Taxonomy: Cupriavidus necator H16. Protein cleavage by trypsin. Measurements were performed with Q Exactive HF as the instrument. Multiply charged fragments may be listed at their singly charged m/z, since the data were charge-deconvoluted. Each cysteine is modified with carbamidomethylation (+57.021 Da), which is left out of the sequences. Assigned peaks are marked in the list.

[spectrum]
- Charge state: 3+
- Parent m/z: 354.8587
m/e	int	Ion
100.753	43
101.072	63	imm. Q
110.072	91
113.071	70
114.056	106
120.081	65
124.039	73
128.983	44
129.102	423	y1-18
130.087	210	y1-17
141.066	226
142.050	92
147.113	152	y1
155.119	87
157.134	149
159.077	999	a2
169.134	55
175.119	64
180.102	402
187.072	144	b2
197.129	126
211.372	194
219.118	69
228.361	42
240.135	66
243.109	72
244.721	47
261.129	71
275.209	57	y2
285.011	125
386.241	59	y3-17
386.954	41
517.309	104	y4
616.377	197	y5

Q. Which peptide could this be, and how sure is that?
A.
1. DALM(ox)VNQKK, 99%

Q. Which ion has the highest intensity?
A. m/z 159.077 is labelled a2, which refers to the first 2 residues (DA), charge 1+, minus CO.